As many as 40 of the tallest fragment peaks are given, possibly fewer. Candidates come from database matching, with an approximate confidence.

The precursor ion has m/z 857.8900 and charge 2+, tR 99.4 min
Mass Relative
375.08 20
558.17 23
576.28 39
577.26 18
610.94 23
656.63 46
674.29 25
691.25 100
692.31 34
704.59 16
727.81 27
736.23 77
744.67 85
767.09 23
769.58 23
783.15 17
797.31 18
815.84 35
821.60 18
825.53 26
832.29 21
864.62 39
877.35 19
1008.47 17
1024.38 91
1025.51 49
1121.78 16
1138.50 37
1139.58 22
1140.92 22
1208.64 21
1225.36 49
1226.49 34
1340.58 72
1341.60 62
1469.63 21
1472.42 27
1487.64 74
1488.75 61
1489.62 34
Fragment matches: 576.28 [y5]; 1024.38 [y8 +WFD]; 1138.50 [y9 +N]; 1225.36 [y10 +S]; 1340.58 [y11 +D]; 1487.64 [y12 +F]; 744.67 [y12(2+)]; 375.08 [b3 +NLF]; 577.26 [b5 +DS]; 877.35 [b7 +NW]; 558.17 [y5-H2O]; 674.29 [y6-NH3 or b6-NH3]; 691.25 [y6 or b6]; 1469.63 [b12 or y12-H2O]; 1025.51 [y8 iso1]; 1139.58 [y9 iso1]; 1226.49 [y10 iso1]; 1341.60 [y11 iso1]; 1488.75 [y12 iso1]
Candidates, best first:
1. NLFDSNWFDENSVK: confident, 99%
PTMs: none; Calculated mass: 1713.7635 Da; Explained intensity: 61%; Backbone bonds with an ion: 7 of 13; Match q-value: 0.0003; Order not fixed by the main ion series: N1-L2, F8-D9, E10-K14

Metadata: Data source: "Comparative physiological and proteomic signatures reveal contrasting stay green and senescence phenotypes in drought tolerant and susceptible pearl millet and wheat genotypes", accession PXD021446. The study's record names Triticum aestivum and [Pennisetum] glaucum subsp. monodii. Sample conditions: extract: total protein, SDS-PAGE pre-fractionated, in-gel tryptic digest. Digestion enzyme: trypsin. Precursors were fragmented using CID; instrument: LTQ Orbitrap Elite. Fragment tolerance: 0.5 m/z.